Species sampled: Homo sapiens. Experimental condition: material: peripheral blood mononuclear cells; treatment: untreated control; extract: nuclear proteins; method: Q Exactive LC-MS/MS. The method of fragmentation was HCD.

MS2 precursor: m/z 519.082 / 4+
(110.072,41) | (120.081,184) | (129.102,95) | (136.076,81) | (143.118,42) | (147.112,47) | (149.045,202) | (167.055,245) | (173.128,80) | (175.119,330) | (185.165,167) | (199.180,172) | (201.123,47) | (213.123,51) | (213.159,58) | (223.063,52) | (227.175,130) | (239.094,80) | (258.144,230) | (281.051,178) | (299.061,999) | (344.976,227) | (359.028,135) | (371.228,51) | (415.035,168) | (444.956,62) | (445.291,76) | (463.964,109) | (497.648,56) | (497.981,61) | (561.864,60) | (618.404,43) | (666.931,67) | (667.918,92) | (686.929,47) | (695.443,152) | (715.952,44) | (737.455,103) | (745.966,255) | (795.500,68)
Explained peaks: {"y1": 175.12, "b3": 258.14, "b4": 371.23, "y11³⁺": 444.96, "y11³⁺+i": 445.29, "y12³⁺": 463.96, "y13³⁺": 497.65, "y13³⁺+i": 497.98, "y9²⁺": 561.86, "y10²⁺": 618.40, "y11²⁺": 666.93, "y12-NH3²⁺": 686.93, "y12²⁺": 695.44, "y13-NH3²⁺": 737.46, "y13²⁺": 745.97, "y14²⁺": 795.50}
Top hit: SGLLLVTGPLVLNRVPLRR, near certain
PTMs: none | Molecular formula: C94H169N29O23 | Protein match: Large ribosomal subunit protein eL6 (RPL6, Q02878) | Residues: 170-188 | Neutral mass: 2072.299 Da | Order taken from the database: S1-L3, V11-R18